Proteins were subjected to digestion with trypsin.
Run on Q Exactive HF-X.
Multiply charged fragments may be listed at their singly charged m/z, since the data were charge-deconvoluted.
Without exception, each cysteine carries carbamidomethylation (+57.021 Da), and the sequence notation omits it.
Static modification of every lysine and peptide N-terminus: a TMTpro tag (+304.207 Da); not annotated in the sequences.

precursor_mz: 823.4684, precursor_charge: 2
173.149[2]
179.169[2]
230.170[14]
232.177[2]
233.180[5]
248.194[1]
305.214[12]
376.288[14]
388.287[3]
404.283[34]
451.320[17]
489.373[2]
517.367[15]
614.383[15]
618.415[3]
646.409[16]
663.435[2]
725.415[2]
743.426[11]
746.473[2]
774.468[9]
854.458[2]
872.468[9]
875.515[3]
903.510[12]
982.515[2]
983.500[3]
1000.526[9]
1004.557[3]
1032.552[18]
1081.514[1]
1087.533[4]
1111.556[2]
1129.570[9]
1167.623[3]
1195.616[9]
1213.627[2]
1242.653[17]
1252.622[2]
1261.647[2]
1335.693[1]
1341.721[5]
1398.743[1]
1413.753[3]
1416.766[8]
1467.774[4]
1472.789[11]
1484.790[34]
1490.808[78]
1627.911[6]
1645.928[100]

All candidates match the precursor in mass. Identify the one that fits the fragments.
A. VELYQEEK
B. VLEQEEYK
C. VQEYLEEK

It's B: VLEQEEYK. The counts of b and y ions that match are 6 for A, 14 for B and 4 for C.

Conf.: firm, 99%
Peak identities: 305.214 [tag ion], 376.288 [a1], 404.283 [b1], 451.320 [y1], 489.373 [a2], 517.367 [b2], 614.383 [y2], 618.415 [a3], 646.409 [b3], 725.415 [y3-H2O], 743.426 [y3], 746.473 [a4], 774.468 [b4], 854.458 [y4-H2O], 872.468 [y4], 875.515 [a5], 903.510 [b5], 982.515 [y5-H2O], 983.500 [y5-NH3], 1000.526 [y5], 1004.557 [a6], 1032.552 [b6], 1111.556 [y6-H2O], 1129.570 [y6], 1167.623 [a7], 1195.616 [b7], 1242.653 [y7], 1645.928 [precursor]